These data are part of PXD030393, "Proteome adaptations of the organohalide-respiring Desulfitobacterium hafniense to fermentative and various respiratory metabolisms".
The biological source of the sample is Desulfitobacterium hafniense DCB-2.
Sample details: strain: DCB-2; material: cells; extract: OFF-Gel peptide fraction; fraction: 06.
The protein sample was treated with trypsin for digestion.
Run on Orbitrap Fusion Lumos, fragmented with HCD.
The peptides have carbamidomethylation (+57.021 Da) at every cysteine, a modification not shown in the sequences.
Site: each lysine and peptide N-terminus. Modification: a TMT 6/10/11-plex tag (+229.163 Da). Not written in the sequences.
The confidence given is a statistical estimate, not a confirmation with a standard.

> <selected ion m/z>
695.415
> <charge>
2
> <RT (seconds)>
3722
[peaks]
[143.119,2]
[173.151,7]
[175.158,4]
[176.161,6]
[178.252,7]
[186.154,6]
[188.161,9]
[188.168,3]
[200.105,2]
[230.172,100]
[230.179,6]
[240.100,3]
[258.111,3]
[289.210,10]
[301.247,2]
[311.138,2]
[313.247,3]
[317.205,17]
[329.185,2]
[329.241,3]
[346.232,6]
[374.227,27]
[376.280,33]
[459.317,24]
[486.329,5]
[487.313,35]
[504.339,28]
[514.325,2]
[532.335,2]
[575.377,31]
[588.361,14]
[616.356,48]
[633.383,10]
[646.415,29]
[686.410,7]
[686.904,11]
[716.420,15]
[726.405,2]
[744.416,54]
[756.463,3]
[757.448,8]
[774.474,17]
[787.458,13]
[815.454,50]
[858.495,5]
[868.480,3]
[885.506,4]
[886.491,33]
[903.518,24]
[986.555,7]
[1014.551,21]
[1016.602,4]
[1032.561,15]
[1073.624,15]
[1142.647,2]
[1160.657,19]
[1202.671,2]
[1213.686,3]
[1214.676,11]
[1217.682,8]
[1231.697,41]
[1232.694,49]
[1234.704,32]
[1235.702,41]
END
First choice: SGLEQAAQK
Probability: 0.99
Modified residues: only the fixed ones
Chemical formula: C54[13C]8H106N14[15N]2O19
Calculated monoisotopic mass: 1388.8029 Da
Explained intensity: 70%
Bonds covered: 8 of 8
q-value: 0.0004
Species: Desulfitobacterium hafniense
Stretches of unproven order: none
Peak assignments:
200.105: int. QA
230.172: cleaved tag
240.100: int. EQ-H2O
258.111: int. EQ
289.210: a1
317.205: b1
346.232: a2
374.227: b2
376.280: y1
459.317: a3
486.329: y2-H2O
487.313: b3
504.339: y2
575.377: y3
588.361: a4
616.356: b4
646.415: y4
686.410: p-H2O^2+
686.904: p-NH3^2+
716.420: a5
726.405: b5-H2O
744.416: b5
757.448: y5-NH3
774.474: y5
787.458: a6
815.454: b6
858.495: a7
868.480: b7-H2O
885.506: y6-H2O
886.491: b7
903.518: y6
986.555: a8
1014.551: b8
1016.602: y7
1073.624: y8